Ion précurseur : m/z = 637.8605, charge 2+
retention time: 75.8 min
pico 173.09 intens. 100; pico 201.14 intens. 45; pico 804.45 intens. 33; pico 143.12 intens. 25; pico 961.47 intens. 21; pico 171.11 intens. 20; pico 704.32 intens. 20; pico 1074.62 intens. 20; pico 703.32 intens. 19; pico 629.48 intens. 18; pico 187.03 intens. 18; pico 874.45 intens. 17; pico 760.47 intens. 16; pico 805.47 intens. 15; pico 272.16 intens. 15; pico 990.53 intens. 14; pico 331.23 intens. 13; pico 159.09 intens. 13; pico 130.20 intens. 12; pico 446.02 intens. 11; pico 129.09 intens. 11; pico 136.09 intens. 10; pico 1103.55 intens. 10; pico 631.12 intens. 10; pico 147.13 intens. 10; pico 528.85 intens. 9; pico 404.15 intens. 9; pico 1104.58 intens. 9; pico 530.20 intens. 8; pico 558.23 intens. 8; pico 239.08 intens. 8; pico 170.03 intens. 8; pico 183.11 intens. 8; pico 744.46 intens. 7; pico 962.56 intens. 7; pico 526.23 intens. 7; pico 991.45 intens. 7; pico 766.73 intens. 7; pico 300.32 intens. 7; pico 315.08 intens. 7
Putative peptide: TVLSNMAQVLAK - 0.99
Monoisotopic mass: 1273.7064 Da
Precursor mass error: +0.0 ppm
Intensity explained: 48%
Backbone bonds with an ion: 8 of 11
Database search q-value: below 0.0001
Protein match: Phosphoenolpyruvate carboxylase (ppc, A0QWX4)
Location: 816-827
Residues whose order the peaks leave open: T1-V2, Q8-V9, L10-A11
Labelled peaks:
pico 173.09 intens. 100 <a2+>; pico 201.14 intens. 45 <b2+>; pico 804.45 intens. 33 <n/a>; pico 143.12 intens. 25 <n/a>; pico 961.47 intens. 21 <y9+>; pico 171.11 intens. 20 <n/a>; pico 704.32 intens. 20 <n/a>; pico 1074.62 intens. 20 <y10+>; pico 703.32 intens. 19 <n/a>; pico 629.48 intens. 18 <n/a>; pico 187.03 intens. 18 <n/a>; pico 874.45 intens. 17 <y8+>; pico 760.47 intens. 16 <y7+>; pico 805.47 intens. 15 <n/a>; pico 272.16 intens. 15 <n/a>; pico 990.53 intens. 14 <n/a>; pico 331.23 intens. 13 <y3+>; pico 159.09 intens. 13 <n/a>; pico 130.20 intens. 12 <y1-NH3+>; pico 446.02 intens. 11 <n/a>; pico 129.09 intens. 11 <y1-H2O+>; pico 136.09 intens. 10 <n/a>; pico 1103.55 intens. 10 <n/a>; pico 631.12 intens. 10 <n/a>; pico 147.13 intens. 10 <y1+>; pico 528.85 intens. 9 <y10-H2O++>; pico 404.15 intens. 9 <n/a>; pico 1104.58 intens. 9 <n/a>; pico 530.20 intens. 8 <n/a>; pico 558.23 intens. 8 <y5+>; pico 239.08 intens. 8 <n/a>; pico 170.03 intens. 8 <n/a>; pico 183.11 intens. 8 <b2-H2O+>; pico 744.46 intens. 7 <n/a>; pico 962.56 intens. 7 <y9+ iso1>; pico 526.23 intens. 7 <n/a>; pico 991.45 intens. 7 <n/a>; pico 766.73 intens. 7 <n/a>; pico 300.32 intens. 7 <n/a>; pico 315.08 intens. 7 <y6++>

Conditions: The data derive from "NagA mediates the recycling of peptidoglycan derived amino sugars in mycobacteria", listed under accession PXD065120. Source species: Mycolicibacterium smegmatis. Whole-cell proteomics of Mycobacterium smegmatis wild type and a nagA deletion mutant grown in 7H9 medium to mid-exponential phase. The study asks how loss of the GlcNAc-6-P deacetylase NagA changes cell wall related protein abundance. Experimental condition: material: whole cells; medium: Middlebrook 7H9; time: mid-exponential phase (OD600 0.8); genotype: nagA deletion mutant. Peptides were generated by digestion with trypsin. Instrument used: Orbitrap Fusion. Low-resolution MS/MS; allow 0.5 m/z on fragment masses.